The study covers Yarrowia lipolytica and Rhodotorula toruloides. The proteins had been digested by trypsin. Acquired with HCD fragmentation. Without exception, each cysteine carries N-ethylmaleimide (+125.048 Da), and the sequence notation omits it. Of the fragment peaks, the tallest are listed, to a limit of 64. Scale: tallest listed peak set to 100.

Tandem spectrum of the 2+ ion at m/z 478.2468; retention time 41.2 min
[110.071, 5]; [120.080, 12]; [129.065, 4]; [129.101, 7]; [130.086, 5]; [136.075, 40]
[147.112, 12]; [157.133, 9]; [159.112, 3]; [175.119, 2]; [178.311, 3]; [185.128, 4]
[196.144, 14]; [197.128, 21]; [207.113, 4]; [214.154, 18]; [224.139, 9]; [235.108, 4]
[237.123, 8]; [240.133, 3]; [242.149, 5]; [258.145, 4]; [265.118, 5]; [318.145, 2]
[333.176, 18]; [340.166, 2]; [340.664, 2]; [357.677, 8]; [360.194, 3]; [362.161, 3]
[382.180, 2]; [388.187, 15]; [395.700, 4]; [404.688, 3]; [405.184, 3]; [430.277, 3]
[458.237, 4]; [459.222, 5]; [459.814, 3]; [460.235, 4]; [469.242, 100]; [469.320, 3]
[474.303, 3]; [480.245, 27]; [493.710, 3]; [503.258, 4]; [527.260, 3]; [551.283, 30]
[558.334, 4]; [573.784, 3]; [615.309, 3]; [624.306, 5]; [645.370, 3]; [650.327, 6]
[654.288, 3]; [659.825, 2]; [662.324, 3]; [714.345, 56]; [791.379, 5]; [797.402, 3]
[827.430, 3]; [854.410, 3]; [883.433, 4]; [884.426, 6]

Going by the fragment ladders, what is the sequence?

Precursor: m/z 478.2468; charge: 2+; neutral mass: 954.479 Da.

Starting from water plus a proton (19.018), the y series reads from the C-terminus:
y1 147.112: +128.094 = K
y ion 333.176: +186.064 = possibly W, or A + D, or E + G (order not shown)
y ion 480.245: +147.069 = F
y ion 551.283: +71.038 = A
y ion 714.345: +163.062 = Y
y ion 827.430: +113.085 = L/I
What is left from the last y ion to MH+: 128.06 = Q

From these steps alone: QLYAF[186.064 Da]K. Read L as L or I.

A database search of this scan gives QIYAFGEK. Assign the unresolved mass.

186.064 Da is GE, whose residues add up to 186.064.
Its calculated mass is 954.481 Da, and the precursor gives 954.479.

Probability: 99%
Assigned peaks:
147.112,y1
333.176,y3
480.245,y4
551.283,y5
714.345,y6
357.677,y6++
827.430,y7
242.149,b2
129.101,y1-H2O
130.086,y1-NH3
258.145,y2-H2O
224.139,b2-H2O
388.187,b3-NH3
458.237,b4-H2O
459.222,b4-NH3
662.324,b6-H2O
791.379,b7-H2O
214.154,a2
469.242,parent-H2O++
207.113,int(YA-CO)
235.108,int(YA)
120.080,imm. F
136.075,imm. Y